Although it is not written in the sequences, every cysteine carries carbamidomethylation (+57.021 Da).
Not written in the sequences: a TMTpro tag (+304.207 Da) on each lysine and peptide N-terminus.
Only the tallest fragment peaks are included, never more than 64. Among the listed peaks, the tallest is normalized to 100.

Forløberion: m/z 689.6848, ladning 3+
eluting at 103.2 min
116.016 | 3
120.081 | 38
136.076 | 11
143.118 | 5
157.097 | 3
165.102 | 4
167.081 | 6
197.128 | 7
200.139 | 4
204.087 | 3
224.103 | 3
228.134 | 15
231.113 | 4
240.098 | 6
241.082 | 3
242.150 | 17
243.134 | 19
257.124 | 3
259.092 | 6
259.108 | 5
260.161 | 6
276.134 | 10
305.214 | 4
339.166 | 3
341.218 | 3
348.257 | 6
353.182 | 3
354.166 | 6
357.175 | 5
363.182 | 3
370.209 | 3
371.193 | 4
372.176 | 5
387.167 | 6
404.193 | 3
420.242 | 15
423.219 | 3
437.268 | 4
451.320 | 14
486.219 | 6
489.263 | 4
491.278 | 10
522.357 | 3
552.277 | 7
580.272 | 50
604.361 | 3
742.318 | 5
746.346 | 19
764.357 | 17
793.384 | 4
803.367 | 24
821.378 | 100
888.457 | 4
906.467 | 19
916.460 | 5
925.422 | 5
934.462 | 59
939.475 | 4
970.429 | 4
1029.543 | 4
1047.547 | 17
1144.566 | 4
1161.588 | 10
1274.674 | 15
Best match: DCPSGILNLEEFQQL
Estimated confidence: 0.99
Mods: only the fixed ones
Calculated mass: 2066.0315 Da
Precursor error: +0.5 ppm
Explained intensity: 79%
Peptide ends: one end was not made by the enzyme
Residues whose order the peaks leave open: P3-S4, E10-Q13, Q14-L15
Assigned peaks:
mz,ion
120.081,imm F
200.139,internal LN-CO
228.134,internal LN
241.082,internal EE-H2O
242.150,y2-H2O
243.134,y2-NH3
257.124,internal QQ
259.092,internal EE
260.161,y2
276.134,internal FQ
305.214,whole tag
339.166,internal NLE-H2O
341.218,internal ILN
354.166,internal LEE-H2O
357.175,internal NLE
370.209,y3-H2O
371.193,y3-NH3
372.176,internal LEE
404.193,internal FQQ
420.242,b1
486.219,internal NLEE
552.277,a2
580.272,b2
746.346,b4-H2O
764.357,b4
793.384,a5
803.367,b5-H2O
821.378,b5
906.467,a6
916.460,b6-H2O
934.462,b6
1029.543,b7-H2O
1047.547,b7
1144.566,b8-NH3
1161.588,b8
1274.674,b9

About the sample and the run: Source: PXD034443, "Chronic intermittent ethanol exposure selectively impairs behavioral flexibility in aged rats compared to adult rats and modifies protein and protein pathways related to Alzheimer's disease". The origin of the sample is Rattus norvegicus. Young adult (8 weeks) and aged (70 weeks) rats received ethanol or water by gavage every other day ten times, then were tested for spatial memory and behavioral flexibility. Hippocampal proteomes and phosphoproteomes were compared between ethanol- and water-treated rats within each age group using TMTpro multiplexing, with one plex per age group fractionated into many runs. Conditions of this sample: material: hippocampus; time: young adult (8 weeks old at start); tmt mix: ethanol gavage and water gavage rats; fraction: 18. Proteolysis: trypsin. Recorded on Q Exactive HF.